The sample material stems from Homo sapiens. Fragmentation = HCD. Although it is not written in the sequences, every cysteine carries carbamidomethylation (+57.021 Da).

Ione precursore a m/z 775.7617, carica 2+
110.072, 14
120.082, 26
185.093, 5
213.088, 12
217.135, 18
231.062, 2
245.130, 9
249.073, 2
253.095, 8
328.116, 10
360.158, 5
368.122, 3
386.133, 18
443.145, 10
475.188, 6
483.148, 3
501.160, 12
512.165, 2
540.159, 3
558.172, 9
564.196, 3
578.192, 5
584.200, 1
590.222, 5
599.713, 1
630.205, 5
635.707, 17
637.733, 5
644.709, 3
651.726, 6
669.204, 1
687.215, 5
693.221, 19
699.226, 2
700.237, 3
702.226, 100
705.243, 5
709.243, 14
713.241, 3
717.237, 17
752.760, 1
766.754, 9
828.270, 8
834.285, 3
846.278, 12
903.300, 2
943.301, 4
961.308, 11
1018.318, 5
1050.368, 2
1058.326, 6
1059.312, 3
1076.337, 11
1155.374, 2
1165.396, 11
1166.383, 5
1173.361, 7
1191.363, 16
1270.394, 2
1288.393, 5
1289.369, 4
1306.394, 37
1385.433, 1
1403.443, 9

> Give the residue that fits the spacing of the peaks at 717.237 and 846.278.
The gap is 129.041, which matches glutamate (E), residue mass 129.043.

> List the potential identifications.
FPDDDDESEDHDD, probability 99%

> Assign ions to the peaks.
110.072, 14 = immonium H
120.082, 26 = immonium F
185.093, 5 = int PD-28
213.088, 12 = int PD
217.135, 18 = a2
231.062, 2 = y2-18
245.130, 9 = b2
249.073, 2 = y2
253.095, 8 = int DH
328.116, 10 = int PDD
360.158, 5 = b3
368.122, 3 = y3-18
386.133, 18 = y3
443.145, 10 = int PDDD
475.188, 6 = b4
483.148, 3 = y4-18
501.160, 12 = y4
512.165, 2 = n/a
540.159, 3 = n/a
558.172, 9 = int PDDDD
564.196, 3 = n/a
578.192, 5 = n/a
584.200, 1 = n/a
590.222, 5 = n/a
599.713, 1 = n/a
630.205, 5 = y5
635.707, 17 = n/a
637.733, 5 = n/a
644.709, 3 = n/a
651.726, 6 = b11^2+
669.204, 1 = n/a
687.215, 5 = int PDDDDE
693.221, 19 = y12-18^2+
699.226, 2 = y6-18
700.237, 3 = b12-18^2+
702.226, 100 = y12^2+
705.243, 5 = b6
709.243, 14 = b12^2+
713.241, 3 = n/a
717.237, 17 = y6
752.760, 1 = n/a
766.754, 9 = p-18^2+
828.270, 8 = y7-18
834.285, 3 = b7
846.278, 12 = y7
903.300, 2 = b8-18
943.301, 4 = y8-18
961.308, 11 = y8
1018.318, 5 = n/a
1050.368, 2 = b9
1058.326, 6 = y9-18
1059.312, 3 = n/a
1076.337, 11 = y9
1155.374, 2 = n/a
1165.396, 11 = b10
1166.383, 5 = n/a
1173.361, 7 = y10-18
1191.363, 16 = y10
1270.394, 2 = n/a
1288.393, 5 = n/a
1289.369, 4 = n/a
1306.394, 37 = y11
1385.433, 1 = y12-18
1403.443, 9 = y12

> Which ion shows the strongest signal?
m/z 702.226 is labelled y12^2+, which refers to the last 12 residues (PDDDDESEDHDD), charge 2+.

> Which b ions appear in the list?
b2, b3, b4, b6, b7, b9, b10, b11 and b12.